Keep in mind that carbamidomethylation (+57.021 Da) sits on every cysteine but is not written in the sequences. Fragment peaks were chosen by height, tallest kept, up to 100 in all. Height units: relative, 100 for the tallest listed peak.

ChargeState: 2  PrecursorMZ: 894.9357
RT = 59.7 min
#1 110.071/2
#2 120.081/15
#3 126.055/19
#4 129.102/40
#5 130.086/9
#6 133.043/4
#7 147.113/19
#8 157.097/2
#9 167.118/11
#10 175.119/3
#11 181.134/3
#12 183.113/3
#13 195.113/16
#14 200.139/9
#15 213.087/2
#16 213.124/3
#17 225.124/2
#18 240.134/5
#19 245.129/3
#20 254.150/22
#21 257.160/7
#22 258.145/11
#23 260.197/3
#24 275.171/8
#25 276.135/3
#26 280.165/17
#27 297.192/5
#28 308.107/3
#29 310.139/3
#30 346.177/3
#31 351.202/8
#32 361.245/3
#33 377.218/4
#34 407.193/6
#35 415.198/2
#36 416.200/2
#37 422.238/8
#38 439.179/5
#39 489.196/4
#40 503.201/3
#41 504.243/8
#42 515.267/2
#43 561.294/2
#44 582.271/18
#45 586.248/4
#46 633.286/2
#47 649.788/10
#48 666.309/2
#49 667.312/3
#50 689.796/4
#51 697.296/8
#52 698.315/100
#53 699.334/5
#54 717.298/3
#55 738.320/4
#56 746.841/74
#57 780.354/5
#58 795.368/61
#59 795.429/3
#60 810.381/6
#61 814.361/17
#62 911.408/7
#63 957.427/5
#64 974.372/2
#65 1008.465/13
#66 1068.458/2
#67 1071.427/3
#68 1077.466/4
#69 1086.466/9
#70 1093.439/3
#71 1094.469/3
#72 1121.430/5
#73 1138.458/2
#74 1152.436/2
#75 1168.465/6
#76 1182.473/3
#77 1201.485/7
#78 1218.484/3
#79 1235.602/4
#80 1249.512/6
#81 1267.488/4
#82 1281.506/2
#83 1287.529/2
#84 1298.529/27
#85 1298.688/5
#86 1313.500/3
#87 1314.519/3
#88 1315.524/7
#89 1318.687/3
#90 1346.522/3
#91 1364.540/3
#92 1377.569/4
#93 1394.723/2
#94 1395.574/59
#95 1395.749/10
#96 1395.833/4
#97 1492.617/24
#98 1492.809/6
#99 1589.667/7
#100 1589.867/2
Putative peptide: AKPPPPDEFLDCFQK
ID confidence: firm
Competing matches: n/a
Elemental formula: C82H121N19O24S
Theoretical neutral mass: 1787.8553 Da
Mass error: +0.9 ppm
Explained intensity: 56%
Organism: Homo sapiens
Measured neutral mass: 1787.857 Da
Order not shown by the fragments: A1-K2, P6-F9
Annotation:
* 147.113 = y(1)
* 275.171 = y(2)
* 422.238 = y(3)
* 582.271 = y(4)
* 697.296 = y(5)
* 810.381 = y(6)
* 649.788 = y(10)++
* 698.315 = y(11)++
* 746.841 = y(12)++
* 795.368 = y(13)++
* 200.139 = b(2)
* 297.192 = b(3)
* 129.102 = y(1)-H2O
* 130.086 = y(1)-NH3
* 257.160 = y(2)-H2O
* 258.145 = y(2)-NH3
* 689.796 = y(11)-NH3++
* 183.113 = b(2)-NH3
* 280.165 = b(3)-NH3
* 377.218 = b(4)-NH3
* 167.118 = internal PP-CO
* 195.113 = internal PP
* 213.087 = internal PD
* 276.135 = internal FQ
* 308.107 = internal CF
* 310.139 = internal PPD
* 407.193 = internal PPPD
* 439.179 = internal PPDE
* 489.196 = internal PDEF
* 504.243 = internal PPPPD
* 586.248 = internal PPDEF
* 633.286 = internal PPPPDE
* 699.334 = internal PPDEFL
* 120.081 = imm. F
* 133.043 = imm. C(cam)

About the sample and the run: The sample is from Homo sapiens. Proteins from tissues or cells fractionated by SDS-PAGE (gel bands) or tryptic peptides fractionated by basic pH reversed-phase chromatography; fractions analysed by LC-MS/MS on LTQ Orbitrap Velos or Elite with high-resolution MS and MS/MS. Sample conditions: clinical group: histologically normal; time: adult; material: ovary; extract: basic reversed-phase peptide fractionation; method: basic reversed-phase fractionation, LTQ Orbitrap Elite; fraction: 08. Digestion enzyme: trypsin. Ions fragmented via HCD.